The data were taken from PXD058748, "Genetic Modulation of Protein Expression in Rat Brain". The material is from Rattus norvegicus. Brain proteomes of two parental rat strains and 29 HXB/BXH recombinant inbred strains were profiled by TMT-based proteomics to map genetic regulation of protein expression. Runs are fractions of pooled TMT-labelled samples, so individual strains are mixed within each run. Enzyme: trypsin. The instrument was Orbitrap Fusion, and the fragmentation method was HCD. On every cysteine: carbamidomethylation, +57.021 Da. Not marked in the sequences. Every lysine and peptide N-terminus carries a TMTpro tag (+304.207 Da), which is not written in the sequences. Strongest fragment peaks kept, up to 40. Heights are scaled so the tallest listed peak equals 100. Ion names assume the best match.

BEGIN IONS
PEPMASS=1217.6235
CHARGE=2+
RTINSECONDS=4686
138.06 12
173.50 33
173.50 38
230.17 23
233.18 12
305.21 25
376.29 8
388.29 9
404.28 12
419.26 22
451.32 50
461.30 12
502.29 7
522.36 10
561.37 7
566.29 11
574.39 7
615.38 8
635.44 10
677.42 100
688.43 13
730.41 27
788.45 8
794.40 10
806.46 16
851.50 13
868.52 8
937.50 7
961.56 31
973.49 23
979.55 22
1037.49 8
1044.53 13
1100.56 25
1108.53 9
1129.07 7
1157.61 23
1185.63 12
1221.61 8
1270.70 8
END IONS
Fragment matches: 451.32 y1 +K, 677.42 y3 +PE, 806.46 y4 +E, 937.50 y5 +M, 1100.56 y6 +Y, 419.26 b1 +N, 566.29 b2 +M[Oxidation], 794.40 b4 +ID, 1037.49 b7 +AGD, 1108.53 b8 +A, 1221.61 b9 +L, 788.45 y4-H2O, 502.29 b2-CH4SO, 615.38 b3-CH4SO, 730.41 b4-CH4SO, 973.49 b7-CH4SO, 1044.53 b8-CH4SO, 1157.61 b9-CH4SO, 1270.70 b10-CH4SO, 1185.63 prec-CH4SO^2, 305.21 whole tag
Hits:
- NM[Oxidation]IDAGDALIYMEPEK (99%)
PTMs: oxidation on M2 | Formula: C94[13C]14H174N20[15N]4O34S2 | Theoretical neutral mass: 2433.2417 Da | Error: -3.8 ppm | Explained intensity: 60% | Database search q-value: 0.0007 | Protein: Leucine--tRNA ligase, cytoplasmic (Lars1, Q5PPJ6) | Position in protein: 499-514 | Measured neutral mass: 2433.232 Da | Stretches of unproven order: I3-D4, A5-D7, P14-E15